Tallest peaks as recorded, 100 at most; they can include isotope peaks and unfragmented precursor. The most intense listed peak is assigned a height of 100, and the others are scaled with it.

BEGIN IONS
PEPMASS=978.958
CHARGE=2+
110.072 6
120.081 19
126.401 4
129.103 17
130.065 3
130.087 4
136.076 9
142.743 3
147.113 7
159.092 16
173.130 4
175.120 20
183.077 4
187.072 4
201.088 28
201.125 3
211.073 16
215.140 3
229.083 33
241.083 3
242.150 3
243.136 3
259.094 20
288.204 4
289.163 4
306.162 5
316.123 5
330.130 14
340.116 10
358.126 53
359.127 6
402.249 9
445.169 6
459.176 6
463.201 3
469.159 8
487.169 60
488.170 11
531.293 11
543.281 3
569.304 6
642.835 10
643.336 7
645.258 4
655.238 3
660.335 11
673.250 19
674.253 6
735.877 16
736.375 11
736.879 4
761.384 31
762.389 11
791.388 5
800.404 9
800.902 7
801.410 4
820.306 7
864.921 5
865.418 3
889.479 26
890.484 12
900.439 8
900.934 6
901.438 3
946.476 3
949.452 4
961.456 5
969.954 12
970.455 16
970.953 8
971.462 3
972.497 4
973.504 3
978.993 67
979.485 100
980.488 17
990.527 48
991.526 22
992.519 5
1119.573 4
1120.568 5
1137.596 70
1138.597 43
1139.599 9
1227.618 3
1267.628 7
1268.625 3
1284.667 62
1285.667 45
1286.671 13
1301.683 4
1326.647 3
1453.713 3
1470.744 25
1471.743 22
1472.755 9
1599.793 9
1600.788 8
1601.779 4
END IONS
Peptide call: [Acetyl]-DAEEWFFTKTEELNR
Estimated probability: 0.85
Modified residues: acetylation on the N-terminus | Elemental formula: C88H125N21O30 | Calculated monoisotopic mass: 1955.8901 Da | Bond coverage: 14 of 14 | From protein: Keratin, type I cytoskeletal 14 (KRT14, P02533) | Taxon: Homo sapiens | Neutral mass: 1955.901 Da
Peaks accounted for: F immonium (120.081), W immonium (159.092), y1 (175.120), a2 (201.088), b2-H2O (211.073), internal EL-CO (215.140), b2 (229.083), internal EE-H2O (241.083), internal EL (243.136), internal EE (259.094), y2 (289.163), a3 (330.130), b3-H2O (340.116), b3 (358.126), b3 isotope (359.127), y3 (402.249), a4 (459.176), internal EWF (463.201), b4-H2O (469.159), b4 (487.169), b4 isotope (488.170), y4 (531.293), y9++ (569.304), y10++ (642.835), y10++ isotope (643.336), a5 (645.258), b5-H2O (655.238), y5 (660.335), b5 (673.250), b5 isotope (674.253), y11++ (735.877), y11++ isotope (736.375), y11++ 2nd isotope (736.879), y6 (761.384), y6 isotope (762.389), y12-H2O++ (791.388), y12++ (800.404), y12++ isotope (800.902), y12++ 2nd isotope (801.410), y13++ (864.921), y13++ isotope (865.418), y7 (889.479), y7 isotope (890.484), y14++ (900.439), y14++ isotope (900.934), y14++ 2nd isotope (901.438), precursor-H2O++ (969.954), precursor-H2O++ isotope (970.455), precursor-H2O++ 2nd isotope (970.953), precursor-H2O++ 3rd isotope (971.462), y8 (990.527), y8 isotope (991.526), y9-NH3 (1120.568), y9 (1137.596), y9 isotope (1138.597), y9 2nd isotope (1139.599), y10-NH3 (1267.628), y10-NH3 isotope (1268.625), y10 (1284.667), y10 isotope (1285.667), y10 2nd isotope (1286.671), y11-NH3 (1453.713), y11 (1470.744), y11 isotope (1471.743), y11 2nd isotope (1472.755), y12 (1599.793), y12 isotope (1600.788), y12 2nd isotope (1601.779)

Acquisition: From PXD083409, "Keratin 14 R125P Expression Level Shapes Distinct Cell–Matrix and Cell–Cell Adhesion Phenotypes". Derived from Homo sapiens. Recorded for this sample: material: integrin adhesion complexes from keratinocytes; time: 72 h culture; extract: DTBP-crosslinked integrin adhesion complex isolation, in-gel trypsin digestion. Protease for the digest: trypsin. Which instrument? Q Exactive HF.